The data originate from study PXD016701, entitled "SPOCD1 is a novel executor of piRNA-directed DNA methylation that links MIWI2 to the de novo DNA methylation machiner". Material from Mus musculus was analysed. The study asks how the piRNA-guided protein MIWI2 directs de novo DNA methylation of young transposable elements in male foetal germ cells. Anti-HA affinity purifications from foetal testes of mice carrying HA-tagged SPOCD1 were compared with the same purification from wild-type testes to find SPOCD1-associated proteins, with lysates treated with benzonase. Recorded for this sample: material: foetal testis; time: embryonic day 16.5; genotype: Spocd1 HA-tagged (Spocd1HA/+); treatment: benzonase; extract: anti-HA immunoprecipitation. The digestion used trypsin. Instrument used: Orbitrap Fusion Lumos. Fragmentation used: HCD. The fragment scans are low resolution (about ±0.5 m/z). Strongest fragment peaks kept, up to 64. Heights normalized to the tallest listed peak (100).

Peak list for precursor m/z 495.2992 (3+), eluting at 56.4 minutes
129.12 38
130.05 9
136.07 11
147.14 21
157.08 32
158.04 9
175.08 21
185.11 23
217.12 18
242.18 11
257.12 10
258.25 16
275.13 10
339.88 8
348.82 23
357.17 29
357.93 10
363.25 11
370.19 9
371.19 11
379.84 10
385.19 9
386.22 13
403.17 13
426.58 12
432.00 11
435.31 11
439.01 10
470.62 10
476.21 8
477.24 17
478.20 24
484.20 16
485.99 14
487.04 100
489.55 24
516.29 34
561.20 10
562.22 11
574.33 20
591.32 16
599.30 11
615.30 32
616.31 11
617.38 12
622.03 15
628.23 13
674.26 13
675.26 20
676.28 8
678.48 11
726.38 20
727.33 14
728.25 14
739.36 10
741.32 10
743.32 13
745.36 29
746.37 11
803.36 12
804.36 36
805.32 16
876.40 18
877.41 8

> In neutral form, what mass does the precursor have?
Multiplying (m/z − 1.00728) by 3 gives a neutral mass of 1482.876 Da.

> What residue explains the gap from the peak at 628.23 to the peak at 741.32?
The peaks are 113.09 apart, matching leucine or isoleucine (L/I) with residue mass 113.08.

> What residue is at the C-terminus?
The residue is lysine (K).

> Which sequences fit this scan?
KLKEEIQVLQQK, probability 0.99

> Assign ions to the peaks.
ion	m/z
y1-H2O	129.12
y1	147.14
b2	242.18
y2-H2O	257.12
y2	275.13
b3	370.19
b6++	371.19
y3-H2O	385.19
y3-NH3	386.22
y3	403.17
b7++	435.31
prec-H2O+++	489.55
y4	516.29
y5	615.30
y5 isotope	616.31
y10++	622.03
b5	628.23
y11++	678.48
b6	741.32
y6	743.32

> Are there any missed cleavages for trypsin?
Yes; the enzyme missed 2, after K1 and K3.

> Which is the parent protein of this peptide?
Ubiquitin carboxyl-terminal hydrolase 28 (Usp28, Q5I043), residues 415 to 426.

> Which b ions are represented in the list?
b2, b3, b5, b6 and b7.

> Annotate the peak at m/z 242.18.
It is b2 at m/z 242.18: the first 2 residues (KL), charge 1+.